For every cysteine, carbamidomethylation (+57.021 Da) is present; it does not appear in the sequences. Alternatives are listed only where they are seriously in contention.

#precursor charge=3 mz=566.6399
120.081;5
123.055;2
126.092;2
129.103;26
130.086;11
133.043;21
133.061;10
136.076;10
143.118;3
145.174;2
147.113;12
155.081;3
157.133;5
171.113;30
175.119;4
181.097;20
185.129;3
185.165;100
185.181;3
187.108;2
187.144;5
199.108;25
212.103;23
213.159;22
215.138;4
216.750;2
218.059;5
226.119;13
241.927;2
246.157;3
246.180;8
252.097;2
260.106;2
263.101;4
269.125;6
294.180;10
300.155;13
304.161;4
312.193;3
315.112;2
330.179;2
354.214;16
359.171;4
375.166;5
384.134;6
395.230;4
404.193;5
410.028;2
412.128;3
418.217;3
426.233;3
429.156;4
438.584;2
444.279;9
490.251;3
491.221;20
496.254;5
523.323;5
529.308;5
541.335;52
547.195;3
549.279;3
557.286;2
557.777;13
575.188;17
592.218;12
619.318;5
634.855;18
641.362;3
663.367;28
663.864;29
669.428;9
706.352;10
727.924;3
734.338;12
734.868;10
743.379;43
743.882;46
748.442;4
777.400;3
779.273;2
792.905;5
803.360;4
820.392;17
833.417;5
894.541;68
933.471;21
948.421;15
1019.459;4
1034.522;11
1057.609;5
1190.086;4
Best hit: IVCGPNYPQKPPTVK
Assignment confidence: very strong
Elemental formula: C77H124N20O21S | Calculated monoisotopic mass: 1696.8971 Da | Precursor mass error: +0.5 ppm | Bonds covered: 11 of 14 | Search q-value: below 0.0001 | Source protein: UBC core domain-containing protein (NEMVEDRAFT_v1g195236, A7T0T9) | Protein positions: 66-80 | Neutral mass: 1696.898 Da | Residues the ladder does not order: P5-N6, P8-Q9, P12-T13
Interpreted peaks:
m/z 147.11: y(1) +K
m/z 246.18: y(2) +V
m/z 444.28: y(4) +PT
m/z 541.34: y(5) +P
m/z 669.43: y(6) +K
m/z 894.54: y(8) +PQ
m/z 1057.61: y(9) +Y
m/z 529.31: y(9)++
m/z 634.86: y(11)++ +PN
m/z 663.37: y(12)++ +G
m/z 743.38: y(13)++ +C
m/z 792.91: y(14)++ +V
m/z 213.16: b(2) +IV
m/z 129.10: y(1)-H2O
m/z 130.09: y(1)-NH3
m/z 523.32: y(5)-H2O
m/z 734.87: y(13)-NH3++
m/z 185.17: a(2)
m/z 155.08: GP internal
m/z 171.11: PT-CO internal
m/z 181.10: PT-H2O internal
m/z 199.11: PT internal
m/z 212.10: PN internal
m/z 218.06: CG internal
m/z 226.12: PQ internal
m/z 260.11: VC internal
m/z 269.13: GPN internal
m/z 315.11: CGP internal
m/z 354.21: PQK internal
m/z 375.17: PNY internal
m/z 395.23: PPTV internal
m/z 429.16: CGPN internal
m/z 133.04: imm(C(cam))
m/z 136.08: imm(Y)
m/z 663.86: y(12)++ 13C
m/z 743.88: y(13)++ 13C

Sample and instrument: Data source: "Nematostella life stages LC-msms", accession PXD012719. This sample is of Nematostella vectensis origin. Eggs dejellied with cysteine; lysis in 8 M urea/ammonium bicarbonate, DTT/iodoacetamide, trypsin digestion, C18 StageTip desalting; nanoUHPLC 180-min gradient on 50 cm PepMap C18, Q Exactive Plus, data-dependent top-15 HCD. Digested with trypsin. The data were collected using HCD fragmentation.